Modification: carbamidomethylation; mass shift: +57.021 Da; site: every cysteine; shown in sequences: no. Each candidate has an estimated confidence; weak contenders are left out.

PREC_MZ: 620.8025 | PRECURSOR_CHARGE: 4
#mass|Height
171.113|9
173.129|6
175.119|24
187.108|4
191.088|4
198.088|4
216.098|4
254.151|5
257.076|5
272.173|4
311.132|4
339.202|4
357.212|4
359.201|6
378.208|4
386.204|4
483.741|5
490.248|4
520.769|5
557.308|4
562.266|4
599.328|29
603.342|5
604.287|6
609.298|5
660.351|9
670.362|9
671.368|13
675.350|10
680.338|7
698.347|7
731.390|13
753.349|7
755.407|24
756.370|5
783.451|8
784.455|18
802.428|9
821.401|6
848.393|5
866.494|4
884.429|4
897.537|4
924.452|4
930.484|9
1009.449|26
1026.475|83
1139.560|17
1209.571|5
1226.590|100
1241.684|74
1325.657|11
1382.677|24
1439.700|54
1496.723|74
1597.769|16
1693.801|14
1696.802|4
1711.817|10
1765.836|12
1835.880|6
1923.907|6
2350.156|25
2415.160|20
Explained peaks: y1+ = 175.119 | b2+ = 187.108 | internal PVG = 254.151 | internal AQSV = 386.204 | b8+ = 755.407 | y7-H2O+ = 821.401 | b12-NH3+ = 1226.590 | b15-NH3+ = 1496.723 | b17-NH3+ = 1711.817
Assignment: SVPVGDTVTINCQAAQSVYSNNR
Confidence in the match: 60%
Other possibilities: something unlisted (confidence 40%)
Precursor neutral mass: 2479.181 Da

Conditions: The sample under study is from Streptomyces rimosus subsp. rimosus. Sample details: material: cells. The proteins were cleaved with trypsin. Data acquired on Q Exactive HF. Peaks come from MaxQuant's processed lists, in which most multiply charged fragments are given as 1+.